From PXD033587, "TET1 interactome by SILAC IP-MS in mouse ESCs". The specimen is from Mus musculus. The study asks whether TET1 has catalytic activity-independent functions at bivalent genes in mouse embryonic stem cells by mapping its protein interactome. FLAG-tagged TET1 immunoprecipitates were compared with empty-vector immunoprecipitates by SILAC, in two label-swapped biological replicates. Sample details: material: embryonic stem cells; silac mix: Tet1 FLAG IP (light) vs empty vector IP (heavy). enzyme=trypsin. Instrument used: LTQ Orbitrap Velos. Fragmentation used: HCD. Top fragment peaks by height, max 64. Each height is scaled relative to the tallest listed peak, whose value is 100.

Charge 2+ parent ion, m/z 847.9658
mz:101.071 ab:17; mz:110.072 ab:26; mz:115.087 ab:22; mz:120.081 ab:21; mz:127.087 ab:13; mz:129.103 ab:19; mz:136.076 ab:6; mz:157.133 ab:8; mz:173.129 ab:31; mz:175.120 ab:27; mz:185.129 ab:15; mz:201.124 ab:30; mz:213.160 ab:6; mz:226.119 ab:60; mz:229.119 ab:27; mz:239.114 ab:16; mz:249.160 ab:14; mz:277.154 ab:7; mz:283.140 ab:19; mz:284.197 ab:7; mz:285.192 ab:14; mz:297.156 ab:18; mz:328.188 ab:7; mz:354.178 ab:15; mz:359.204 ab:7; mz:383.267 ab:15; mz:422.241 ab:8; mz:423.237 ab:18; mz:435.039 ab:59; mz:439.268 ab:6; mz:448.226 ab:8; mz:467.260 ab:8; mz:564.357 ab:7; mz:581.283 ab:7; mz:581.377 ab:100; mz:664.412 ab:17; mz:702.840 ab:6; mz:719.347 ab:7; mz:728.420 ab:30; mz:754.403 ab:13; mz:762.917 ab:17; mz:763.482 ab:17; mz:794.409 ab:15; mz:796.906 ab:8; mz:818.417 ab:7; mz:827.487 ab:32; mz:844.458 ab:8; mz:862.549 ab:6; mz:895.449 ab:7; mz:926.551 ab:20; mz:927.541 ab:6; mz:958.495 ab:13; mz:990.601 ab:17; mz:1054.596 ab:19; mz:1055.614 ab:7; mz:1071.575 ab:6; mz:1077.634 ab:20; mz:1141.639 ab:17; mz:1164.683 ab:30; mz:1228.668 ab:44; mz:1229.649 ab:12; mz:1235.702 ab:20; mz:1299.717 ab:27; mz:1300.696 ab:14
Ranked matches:
1. LGPQASSQVVM[Oxidation]PPLVR, probability 99%
Elemental formula: C74H127N21O22S | Calculated mass: 1693.9185 Da | Precursor error: -0.9 ppm | Intensity explained: 44% | From protein: Transcriptional repressor p66 alpha (Gatad2a, Q8CHY6) | Protein positions: 230-245 | Organism: Mus musculus
Assigned peaks:
101.071 → immonium Q
175.120 → y1
283.140 → int. GPQ
297.156 → int. PQA
354.178 → int. GPQA
439.268 → a5
467.260 → b5
564.357 → y5-NH3
581.377 → y5
664.412 → y6-CH4SO
728.420 → y6
754.403 → y14-NH3 2+
762.917 → y14 2+
763.482 → y7-CH4SO
827.487 → y7
862.549 → y8-CH4SO
926.551 → y8
1054.596 → y9
1141.639 → y10
1164.683 → y11-CH4SO
1228.668 → y11
1299.717 → y12